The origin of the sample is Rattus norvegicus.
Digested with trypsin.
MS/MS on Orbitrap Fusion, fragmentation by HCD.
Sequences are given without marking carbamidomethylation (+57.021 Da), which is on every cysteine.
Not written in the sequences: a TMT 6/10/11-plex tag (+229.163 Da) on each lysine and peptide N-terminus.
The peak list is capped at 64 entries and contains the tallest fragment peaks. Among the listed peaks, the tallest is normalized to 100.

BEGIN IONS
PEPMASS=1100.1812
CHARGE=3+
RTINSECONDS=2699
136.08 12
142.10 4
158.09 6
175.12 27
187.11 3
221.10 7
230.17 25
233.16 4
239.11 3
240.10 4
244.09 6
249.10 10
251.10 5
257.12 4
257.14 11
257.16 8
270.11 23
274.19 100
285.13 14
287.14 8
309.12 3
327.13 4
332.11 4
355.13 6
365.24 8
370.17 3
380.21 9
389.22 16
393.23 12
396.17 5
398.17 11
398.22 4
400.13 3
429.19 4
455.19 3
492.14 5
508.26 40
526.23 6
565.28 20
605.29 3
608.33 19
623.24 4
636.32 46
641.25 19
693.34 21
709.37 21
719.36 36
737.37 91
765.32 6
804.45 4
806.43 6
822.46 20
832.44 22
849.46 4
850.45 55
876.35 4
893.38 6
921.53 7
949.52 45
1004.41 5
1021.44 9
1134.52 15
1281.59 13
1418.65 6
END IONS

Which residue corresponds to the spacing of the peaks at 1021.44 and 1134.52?
The observed gap, 113.08, agrees with the residue mass of leucine or isoleucine (L/I), 113.08.

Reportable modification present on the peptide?
Negative.

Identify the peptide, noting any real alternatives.
YDGATIVPGDQGADYQHFIQQCTDDVR
Confidence in the match: firm

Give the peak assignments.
[(136.08, "imm Y"), (158.09, "y(1)-17"), (175.12, "y(1)"), (230.17, "tag ion"), (244.09, "internal DQ"), (257.12, "internal QQ"), (257.14, "internal HF-28"), (257.16, "y(2)-17"), (270.11, "internal PGD"), (274.19, "y(2)"), (285.13, "internal HF"), (332.11, "internal TDD"), (365.24, "a(1)"), (389.22, "y(3)"), (393.23, "b(1)"), (398.17, "internal PGDQ"), (398.22, "internal HFI"), (429.19, "internal YQH"), (455.19, "internal PGDQG"), (492.14, "internal CTDD"), (508.26, "b(2)"), (526.23, "internal PGDQGA"), (565.28, "b(3)"), (605.29, "y(5)"), (608.33, "a(4)"), (636.32, "b(4)"), (709.37, "a(5)"), (719.36, "b(5)-18"), (737.37, "b(5)"), (765.32, "y(6)"), (822.46, "a(6)"), (832.44, "b(6)-18"), (850.45, "b(6)"), (876.35, "y(7)-17"), (893.38, "y(7)"), (921.53, "a(7)"), (949.52, "b(7)"), (1004.41, "y(8)-17"), (1021.44, "y(8)"), (1134.52, "y(9)"), (1281.59, "y(10)"), (1418.65, "y(11)")]